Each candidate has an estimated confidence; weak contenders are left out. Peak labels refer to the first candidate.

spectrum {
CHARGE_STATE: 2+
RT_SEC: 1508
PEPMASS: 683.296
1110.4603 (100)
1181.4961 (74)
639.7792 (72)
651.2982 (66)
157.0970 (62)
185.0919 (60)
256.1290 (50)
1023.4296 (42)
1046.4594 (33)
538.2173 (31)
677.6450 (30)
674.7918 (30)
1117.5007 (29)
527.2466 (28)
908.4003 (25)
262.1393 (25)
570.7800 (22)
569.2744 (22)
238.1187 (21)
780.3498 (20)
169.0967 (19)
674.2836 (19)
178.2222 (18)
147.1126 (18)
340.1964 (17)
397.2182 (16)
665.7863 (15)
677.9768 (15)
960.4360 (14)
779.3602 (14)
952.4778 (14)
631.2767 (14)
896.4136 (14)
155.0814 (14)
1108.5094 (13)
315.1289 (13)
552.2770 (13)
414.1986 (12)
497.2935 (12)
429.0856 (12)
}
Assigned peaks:
- y1+, 147.1126
- y2+, 262.1393
- y4+, 538.2173
- y5+, 651.2982
- y6+, 779.3602
- y7+, 908.4003
- y8+, 1023.4296
- y9+, 1110.4603
- y10+, 1181.4961
- y11++, 639.7792
- b2+, 185.0919
- b3+, 256.1290
- y9-CH4SO+, 1046.4594
- y10-CH4SO+, 1117.5007
- b3-H2O+, 238.1187
- a2+, 157.0970
- p-H2O++, 674.2836
- internal PA, 169.0967
Proposed sequence: SPASDQ[+0.9840]QLM[+15.9949]EDK (75%); SPASDQQ[+0.9840]LM[+15.9949]EDK (25%)
Localization is not certain.
Organism: Homo sapiens

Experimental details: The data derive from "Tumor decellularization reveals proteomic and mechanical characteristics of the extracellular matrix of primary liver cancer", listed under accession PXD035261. Derived from Homo sapiens. Enzyme used for proteolysis: trypsin. Which instrument and fragmentation? Orbitrap Fusion Lumos and HCD.